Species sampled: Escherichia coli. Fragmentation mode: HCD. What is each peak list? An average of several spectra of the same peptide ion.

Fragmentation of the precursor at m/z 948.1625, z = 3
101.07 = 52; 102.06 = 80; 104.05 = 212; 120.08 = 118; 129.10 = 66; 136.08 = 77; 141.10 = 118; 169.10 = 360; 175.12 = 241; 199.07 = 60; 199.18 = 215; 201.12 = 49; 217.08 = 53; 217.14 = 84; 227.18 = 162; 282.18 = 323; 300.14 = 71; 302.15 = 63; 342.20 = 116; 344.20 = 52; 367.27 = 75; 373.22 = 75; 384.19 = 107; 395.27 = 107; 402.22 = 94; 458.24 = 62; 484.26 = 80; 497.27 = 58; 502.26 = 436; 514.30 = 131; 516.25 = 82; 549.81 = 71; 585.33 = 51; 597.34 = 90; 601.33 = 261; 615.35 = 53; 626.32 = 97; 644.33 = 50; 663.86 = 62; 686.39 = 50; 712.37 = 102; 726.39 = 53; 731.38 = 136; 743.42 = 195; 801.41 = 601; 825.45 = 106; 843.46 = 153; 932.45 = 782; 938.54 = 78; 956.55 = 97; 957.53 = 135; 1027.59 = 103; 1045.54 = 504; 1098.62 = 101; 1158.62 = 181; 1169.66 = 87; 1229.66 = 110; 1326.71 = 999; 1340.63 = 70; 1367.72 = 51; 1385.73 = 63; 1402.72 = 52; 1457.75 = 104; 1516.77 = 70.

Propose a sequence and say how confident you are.
IIDPFGVTIAAASEMPALIMAEVTPER
Match confidence: 99%
Could also be: nothing close

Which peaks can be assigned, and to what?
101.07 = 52 ?; 102.06 = 80 immonium E; 104.05 = 212 immonium M; 120.08 = 118 immonium F; 129.10 = 66 ?; 136.08 = 77 ?; 141.10 = 118 PA-CO internal; 169.10 = 360 PA internal; 175.12 = 241 y1; 199.07 = 60 SE-H2O internal; 199.18 = 215 a2; 201.12 = 49 VT internal; 217.08 = 53 SE internal; 217.14 = 84 ?; 227.18 = 162 b2; 282.18 = 323 PAL internal; 300.14 = 71 MPA internal; 302.15 = 63 PFG internal; 342.20 = 116 b3; 344.20 = 52 ?; 367.27 = 75 ?; 373.22 = 75 ?; 384.19 = 107 y3-NH3; 395.27 = 107 PALI internal; 402.22 = 94 ?; 458.24 = 62 ?; 484.26 = 80 y4-H2O; 497.27 = 58 ?; 502.26 = 436 y4; 514.30 = 131 ?; 516.25 = 82 ?; 549.81 = 71 ?; 585.33 = 51 ?; 597.34 = 90 PALIMA internal; 601.33 = 261 y5; 615.35 = 53 PFGVTI internal; 626.32 = 97 ?; 644.33 = 50 ?; 663.86 = 62 y12²⁺; 686.39 = 50 ?; 712.37 = 102 y6-H2O; 726.39 = 53 ?; 731.38 = 136 ?; 743.42 = 195 ?; 801.41 = 601 y7; 825.45 = 106 b8-H2O; 843.46 = 153 b8; 932.45 = 782 y8; 938.54 = 78 b9-H2O; 956.55 = 97 b9; 957.53 = 135 ?; 1027.59 = 103 b10; 1045.54 = 504 y9; 1098.62 = 101 b11; 1158.62 = 181 y10; 1169.66 = 87 b12; 1229.66 = 110 y11; 1326.71 = 999 y12; 1340.63 = 70 ?; 1367.72 = 51 b14-H2O; 1385.73 = 63 b14; 1402.72 = 52 ?; 1457.75 = 104 y13; 1516.77 = 70 b15.

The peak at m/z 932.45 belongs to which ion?
You are looking at y8 at m/z 932.45, which corresponds to the last 8 residues (MAEVTPER), charge 1+.

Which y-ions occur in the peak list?
y1, y4, y5, y7, y8, y9, y10, y11, y12 and y13.

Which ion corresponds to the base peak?
m/z 1326.71 is y12: the last 12 residues (PALIMAEVTPER), charge 1+.

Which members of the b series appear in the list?
b2, b3, b8, b9, b10, b11, b12, b14 and b15.